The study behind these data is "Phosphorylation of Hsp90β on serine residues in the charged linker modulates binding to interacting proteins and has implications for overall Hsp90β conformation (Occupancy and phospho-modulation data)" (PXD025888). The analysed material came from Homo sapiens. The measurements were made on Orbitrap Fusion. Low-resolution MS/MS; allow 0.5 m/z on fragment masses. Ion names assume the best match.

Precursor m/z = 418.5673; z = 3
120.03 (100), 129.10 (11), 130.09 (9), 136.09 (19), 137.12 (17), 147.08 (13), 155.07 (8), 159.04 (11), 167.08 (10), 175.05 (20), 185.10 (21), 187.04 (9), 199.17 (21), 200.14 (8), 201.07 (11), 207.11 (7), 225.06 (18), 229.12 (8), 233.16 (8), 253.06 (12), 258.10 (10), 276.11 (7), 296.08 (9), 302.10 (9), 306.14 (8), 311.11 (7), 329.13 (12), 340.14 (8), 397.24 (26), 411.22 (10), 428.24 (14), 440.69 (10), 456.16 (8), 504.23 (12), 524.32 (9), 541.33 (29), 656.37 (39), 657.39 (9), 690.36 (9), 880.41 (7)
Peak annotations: 185.10 y_1, 329.13 y_3, 428.24 y_4, 541.33 y_5, 656.37 y_6, 397.24 y_7 2+, 880.41 y_8, 440.69 y_8 2+, 167.08 y_1-H2O, 225.06 y_2-NH3, 311.11 y_3-H2O, 411.22 y_4-NH3, 524.32 y_5-NH3, 199.17 a_2, 120.03 immonium F, 657.39 y_6 13C
Putative IDs:
1. LLFSHDLVSGR[Label:13C(6)15N(4)] [high]
Chemical formula: C50[13C]6H90N12[15N]4O16 | Explained intensity: 58% | Bonds covered: 7 of 10 | Taxon: Homo sapiens | Neutral mass: 1252.680 Da | Order not shown by the fragments: L1-F3, S9-G10